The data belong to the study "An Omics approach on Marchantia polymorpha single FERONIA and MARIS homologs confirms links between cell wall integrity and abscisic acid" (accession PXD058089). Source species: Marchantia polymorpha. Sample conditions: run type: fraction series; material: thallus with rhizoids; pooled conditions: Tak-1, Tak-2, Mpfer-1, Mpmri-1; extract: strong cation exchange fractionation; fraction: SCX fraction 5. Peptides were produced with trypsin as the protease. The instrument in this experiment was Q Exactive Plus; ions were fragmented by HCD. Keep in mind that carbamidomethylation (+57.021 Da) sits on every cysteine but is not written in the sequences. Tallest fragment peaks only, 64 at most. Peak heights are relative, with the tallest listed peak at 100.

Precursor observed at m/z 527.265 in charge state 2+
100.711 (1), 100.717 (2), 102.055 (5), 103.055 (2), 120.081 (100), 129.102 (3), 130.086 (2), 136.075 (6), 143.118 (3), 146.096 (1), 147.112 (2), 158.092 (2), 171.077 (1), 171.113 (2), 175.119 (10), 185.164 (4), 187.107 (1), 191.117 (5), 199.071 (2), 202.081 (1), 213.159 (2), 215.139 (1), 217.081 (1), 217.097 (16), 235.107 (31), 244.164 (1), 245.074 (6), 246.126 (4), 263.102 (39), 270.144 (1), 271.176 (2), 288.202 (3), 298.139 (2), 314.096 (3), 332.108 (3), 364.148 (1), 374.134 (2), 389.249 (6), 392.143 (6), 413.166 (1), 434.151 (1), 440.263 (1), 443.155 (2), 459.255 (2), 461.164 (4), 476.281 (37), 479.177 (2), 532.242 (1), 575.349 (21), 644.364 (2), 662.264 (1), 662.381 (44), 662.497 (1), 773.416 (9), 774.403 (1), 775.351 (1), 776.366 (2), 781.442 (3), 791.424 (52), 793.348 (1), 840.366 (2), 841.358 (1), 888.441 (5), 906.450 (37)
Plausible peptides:
1. FDESVSTLR (99%)
Calculated monoisotopic mass: 1052.5138 Da
Protein's organism: Marchantia polymorpha
Observed mass: 1052.515 Da
Stretches of unproven order: none
Peak assignments: 102.055 -> immonium E | 120.081 -> immonium F | 158.092 -> y1-17 | 175.119 -> y1 | 187.107 -> internal SV | 199.071 -> internal ES-18 | 215.139 -> internal TL | 217.081 -> internal ES | 235.107 -> a2 | 245.074 -> internal DE | 263.102 -> b2 | 271.176 -> y2-17 | 288.202 -> y2 | 314.096 -> internal DES-18 | 332.108 -> internal DES | 364.148 -> a3 | 374.134 -> b3-18 | 389.249 -> y3 | 392.143 -> b3 | 459.255 -> y4-17 | 461.164 -> b4-18 | 476.281 -> y4 | 479.177 -> b4 | 575.349 -> y5 | 644.364 -> y6-18 | 662.381 -> y6 | 773.416 -> y7-18 | 774.403 -> y7-17 | 791.424 -> y7 | 888.441 -> y8-18 | 906.450 -> y8